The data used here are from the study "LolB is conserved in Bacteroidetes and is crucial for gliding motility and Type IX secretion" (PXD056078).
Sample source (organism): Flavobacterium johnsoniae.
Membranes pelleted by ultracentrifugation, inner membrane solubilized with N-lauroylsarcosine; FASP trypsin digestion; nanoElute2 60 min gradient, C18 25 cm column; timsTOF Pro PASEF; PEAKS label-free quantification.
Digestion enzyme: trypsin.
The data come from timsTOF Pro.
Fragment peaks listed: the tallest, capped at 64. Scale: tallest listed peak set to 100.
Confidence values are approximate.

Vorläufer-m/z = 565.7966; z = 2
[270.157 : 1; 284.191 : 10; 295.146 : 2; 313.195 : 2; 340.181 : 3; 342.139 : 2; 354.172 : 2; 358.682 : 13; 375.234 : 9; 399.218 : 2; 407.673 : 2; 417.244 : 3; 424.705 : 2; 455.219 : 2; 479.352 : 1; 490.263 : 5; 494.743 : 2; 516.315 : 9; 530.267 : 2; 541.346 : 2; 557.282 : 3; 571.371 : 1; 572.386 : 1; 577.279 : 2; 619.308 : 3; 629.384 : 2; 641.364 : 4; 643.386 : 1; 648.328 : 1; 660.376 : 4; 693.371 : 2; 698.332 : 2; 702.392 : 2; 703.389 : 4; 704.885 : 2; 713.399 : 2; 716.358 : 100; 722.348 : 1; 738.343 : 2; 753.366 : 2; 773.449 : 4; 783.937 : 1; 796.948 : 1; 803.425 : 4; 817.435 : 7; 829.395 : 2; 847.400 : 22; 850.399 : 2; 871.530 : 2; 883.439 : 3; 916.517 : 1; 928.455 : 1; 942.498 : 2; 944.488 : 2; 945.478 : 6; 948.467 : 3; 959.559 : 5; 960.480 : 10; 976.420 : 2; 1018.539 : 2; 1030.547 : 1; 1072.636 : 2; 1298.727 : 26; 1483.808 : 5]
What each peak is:
  375.234 y(3)+ +ISR
  490.263 y(4)+ +D
  619.308 y(5)+ +E
  716.358 y(6)+ +P
  358.682 y(6)++
  847.400 y(7)+ +M
  960.480 y(8)+ +L
  829.395 y(7)-H2O+
  738.343 b(7)-H2O+
  557.282 prec-NH3++
First choice: GLLMPEDISR, 99%
Modified residues: none
Calculated monoisotopic mass: 1129.5801 Da
Mass error: -1.3 ppm
Share of listed intensity explained: 51%
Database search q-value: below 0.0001
Observed mass: 1129.579 Da
Stretches of unproven order: G1-L2, I8-R10
Further peaks fit a co-eluting peptide: AIQDWVIER/2 at m/z 565.30, with y(3)+ 417.244, y(4)+ 516.315, y(5)+ 702.392, y(7)+ 945.478